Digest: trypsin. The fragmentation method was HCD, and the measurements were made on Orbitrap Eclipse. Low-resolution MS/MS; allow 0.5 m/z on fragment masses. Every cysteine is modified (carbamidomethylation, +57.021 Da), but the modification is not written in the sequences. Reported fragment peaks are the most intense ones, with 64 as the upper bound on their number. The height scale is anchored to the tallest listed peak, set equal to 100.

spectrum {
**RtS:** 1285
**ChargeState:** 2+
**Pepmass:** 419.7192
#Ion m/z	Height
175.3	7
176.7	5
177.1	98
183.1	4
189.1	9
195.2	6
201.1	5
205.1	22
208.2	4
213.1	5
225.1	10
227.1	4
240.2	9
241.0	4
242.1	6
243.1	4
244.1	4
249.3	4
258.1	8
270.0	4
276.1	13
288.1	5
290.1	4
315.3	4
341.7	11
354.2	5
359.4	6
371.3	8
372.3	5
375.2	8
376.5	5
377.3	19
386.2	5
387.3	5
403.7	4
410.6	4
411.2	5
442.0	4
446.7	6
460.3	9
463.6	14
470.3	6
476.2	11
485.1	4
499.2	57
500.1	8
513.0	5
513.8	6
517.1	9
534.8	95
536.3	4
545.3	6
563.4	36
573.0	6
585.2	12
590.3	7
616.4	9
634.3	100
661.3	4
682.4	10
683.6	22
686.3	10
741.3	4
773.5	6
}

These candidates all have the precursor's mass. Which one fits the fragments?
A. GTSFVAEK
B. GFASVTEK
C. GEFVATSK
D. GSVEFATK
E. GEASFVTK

Which one? B, GFASVTEK.

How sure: 98%
Fragment matches:
177.1  a2
205.1  b2
258.1  b3-H2O or y2-H2O
276.1  b3 or y2
377.3  y3
476.2  y4
563.4  y5
616.4  y6-H2O
634.3  y6